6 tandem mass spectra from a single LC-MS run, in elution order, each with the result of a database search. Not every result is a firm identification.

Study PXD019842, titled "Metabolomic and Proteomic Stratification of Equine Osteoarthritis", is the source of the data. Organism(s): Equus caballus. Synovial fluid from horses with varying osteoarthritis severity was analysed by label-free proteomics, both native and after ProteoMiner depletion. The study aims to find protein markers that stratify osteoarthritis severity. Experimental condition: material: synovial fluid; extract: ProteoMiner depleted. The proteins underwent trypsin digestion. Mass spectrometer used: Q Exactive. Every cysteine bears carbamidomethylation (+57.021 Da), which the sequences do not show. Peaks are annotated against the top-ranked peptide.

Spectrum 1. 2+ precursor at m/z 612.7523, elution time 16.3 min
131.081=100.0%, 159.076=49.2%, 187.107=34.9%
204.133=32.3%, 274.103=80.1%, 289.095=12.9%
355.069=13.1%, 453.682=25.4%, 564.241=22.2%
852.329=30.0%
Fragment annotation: y2 204.133 | y5 564.241 | y7 852.329 | b2 159.076 | b3 274.103 | y2-NH3 187.107 | a2 131.081 | int CQ 289.095
First choice: SADVCQCAEGK (99%)
Precursor error: -0.8 ppm | Protein: C4a anaphylatoxin (LOC100059239, A0A9L0R7H5) | Measured neutral mass: 1223.490 Da

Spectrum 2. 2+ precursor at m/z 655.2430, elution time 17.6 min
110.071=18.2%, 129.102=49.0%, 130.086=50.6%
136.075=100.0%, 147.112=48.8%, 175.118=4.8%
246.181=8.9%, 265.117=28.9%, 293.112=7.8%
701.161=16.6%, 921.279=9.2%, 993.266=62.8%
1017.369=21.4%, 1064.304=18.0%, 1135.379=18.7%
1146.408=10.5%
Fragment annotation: y1 147.112 | y2 246.181 | y9 1017.369 | y10 1146.408 | b2 293.112 | b8 993.266 | b9 1064.304 | y1-H2O 129.102 | y1-NH3 130.086 | a2 265.117 | imm Y 136.075
First choice: YEGCCEGDAVK plus a sodium ion in place of a proton (+21.982 Da), site not determined (90%)
Protein: Afamin (AFM, F7B3I5) | Measured neutral mass: 1308.471 Da

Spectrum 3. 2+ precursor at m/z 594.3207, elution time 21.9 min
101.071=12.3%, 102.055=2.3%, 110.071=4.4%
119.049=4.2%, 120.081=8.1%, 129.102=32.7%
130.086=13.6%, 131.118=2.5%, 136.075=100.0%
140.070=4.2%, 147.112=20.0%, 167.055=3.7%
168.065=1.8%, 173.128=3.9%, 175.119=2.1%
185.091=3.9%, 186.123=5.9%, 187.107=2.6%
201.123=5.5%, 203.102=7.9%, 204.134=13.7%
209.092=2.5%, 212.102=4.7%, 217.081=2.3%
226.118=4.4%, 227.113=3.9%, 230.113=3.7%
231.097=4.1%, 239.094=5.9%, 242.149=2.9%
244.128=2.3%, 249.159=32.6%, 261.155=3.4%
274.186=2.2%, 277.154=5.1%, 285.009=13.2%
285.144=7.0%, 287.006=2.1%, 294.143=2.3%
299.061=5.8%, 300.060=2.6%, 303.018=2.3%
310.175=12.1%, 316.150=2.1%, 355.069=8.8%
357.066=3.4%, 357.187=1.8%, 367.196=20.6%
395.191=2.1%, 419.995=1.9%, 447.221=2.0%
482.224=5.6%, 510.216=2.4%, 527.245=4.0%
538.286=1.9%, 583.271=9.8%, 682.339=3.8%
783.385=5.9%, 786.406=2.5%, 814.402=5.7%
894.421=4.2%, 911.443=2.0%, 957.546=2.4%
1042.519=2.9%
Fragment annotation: y1 147.112 | y2 261.155 | y8 957.546 | b2 231.097 | b7 814.402 | y1-H2O 129.102 | y1-NH3 130.086 | y2-NH3 244.128 | a2 203.102 | a7 786.406 | imm Q 101.071 | imm E 102.055
First choice: TEGLRQELNK (70%)
Measured neutral mass: 1186.627 Da

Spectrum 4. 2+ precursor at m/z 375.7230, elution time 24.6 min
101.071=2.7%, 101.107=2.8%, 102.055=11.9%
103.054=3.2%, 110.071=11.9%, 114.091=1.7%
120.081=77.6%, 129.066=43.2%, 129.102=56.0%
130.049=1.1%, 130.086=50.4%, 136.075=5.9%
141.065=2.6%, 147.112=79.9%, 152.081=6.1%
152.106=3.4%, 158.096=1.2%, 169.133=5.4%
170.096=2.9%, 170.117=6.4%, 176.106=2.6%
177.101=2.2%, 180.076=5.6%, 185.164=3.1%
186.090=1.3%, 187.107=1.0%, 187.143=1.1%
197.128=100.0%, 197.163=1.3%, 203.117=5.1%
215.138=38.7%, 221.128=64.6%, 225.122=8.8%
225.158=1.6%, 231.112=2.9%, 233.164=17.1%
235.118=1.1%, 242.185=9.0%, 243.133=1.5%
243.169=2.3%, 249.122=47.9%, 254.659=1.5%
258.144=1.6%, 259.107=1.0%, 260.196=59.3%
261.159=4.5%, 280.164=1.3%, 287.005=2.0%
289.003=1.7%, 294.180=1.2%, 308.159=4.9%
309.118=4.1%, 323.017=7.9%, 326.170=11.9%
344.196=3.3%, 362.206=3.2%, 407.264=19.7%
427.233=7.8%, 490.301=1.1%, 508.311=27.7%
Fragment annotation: no assignments
First choice: no reliable match
Measured neutral mass: 749.431 Da

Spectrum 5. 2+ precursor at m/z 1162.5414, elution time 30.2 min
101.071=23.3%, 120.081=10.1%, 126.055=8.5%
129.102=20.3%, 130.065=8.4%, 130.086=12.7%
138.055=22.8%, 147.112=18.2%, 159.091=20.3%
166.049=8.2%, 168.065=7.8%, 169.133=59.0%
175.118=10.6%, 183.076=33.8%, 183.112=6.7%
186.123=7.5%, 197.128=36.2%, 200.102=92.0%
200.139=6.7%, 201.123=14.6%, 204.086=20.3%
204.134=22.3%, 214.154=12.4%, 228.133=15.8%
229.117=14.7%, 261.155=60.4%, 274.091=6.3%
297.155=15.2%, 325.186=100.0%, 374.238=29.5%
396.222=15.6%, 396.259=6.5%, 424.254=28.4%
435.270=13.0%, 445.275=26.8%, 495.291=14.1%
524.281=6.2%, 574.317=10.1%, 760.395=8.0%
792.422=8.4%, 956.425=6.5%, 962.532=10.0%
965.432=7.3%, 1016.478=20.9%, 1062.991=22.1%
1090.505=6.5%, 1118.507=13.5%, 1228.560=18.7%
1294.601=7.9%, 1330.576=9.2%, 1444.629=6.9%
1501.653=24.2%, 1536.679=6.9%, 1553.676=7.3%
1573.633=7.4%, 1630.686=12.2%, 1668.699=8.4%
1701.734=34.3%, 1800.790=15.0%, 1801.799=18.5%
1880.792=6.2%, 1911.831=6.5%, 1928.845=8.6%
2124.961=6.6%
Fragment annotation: y1 147.112 | y2 204.134 | y3 261.155 | y4 374.238 | y5 445.275 | y6 574.317 | y7 760.395 | y13 1444.629 | y14 1501.653 | y15 1630.686 | y16 1701.734 | y17 1800.790 | y18 1928.845 | y20 2124.961 | y20++ 1062.991 | b2 200.102 | b3 297.155 | b4 396.222 | b5 524.281 | b11 1118.507 | b13 1330.576 | y1-H2O 129.102 | y1-NH3 130.086 | y2-H2O 186.123 | y18-NH3 1911.831 | y18-NH3++ 956.425 | b2-NH3 183.076 | a11 1090.505 | int PV-CO 169.133 | int PV 197.128 | int VQ-CO 200.139 | int VQ 228.133 | int QPV 325.186 | int PVQV 424.254 | int PVQVA 495.291 | imm Q 101.071 | imm F 120.081 | imm W 159.091 | y17 iso1 1801.799
First choice: AQPVQVAEGSEPDSFWEALGGK + a sodium ion in place of a proton (+21.982 Da) (site open) (90%)
Measured neutral mass: 2323.068 Da

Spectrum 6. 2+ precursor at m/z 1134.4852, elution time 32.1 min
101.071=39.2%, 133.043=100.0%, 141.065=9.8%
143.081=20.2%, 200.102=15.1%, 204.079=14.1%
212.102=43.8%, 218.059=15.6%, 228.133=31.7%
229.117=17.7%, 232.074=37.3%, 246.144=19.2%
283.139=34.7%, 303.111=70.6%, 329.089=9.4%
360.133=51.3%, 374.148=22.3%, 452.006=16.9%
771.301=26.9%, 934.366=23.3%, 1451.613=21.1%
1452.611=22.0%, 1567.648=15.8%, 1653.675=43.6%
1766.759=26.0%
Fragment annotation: no assignments
First choice: no reliable match
Measured neutral mass: 2266.956 Da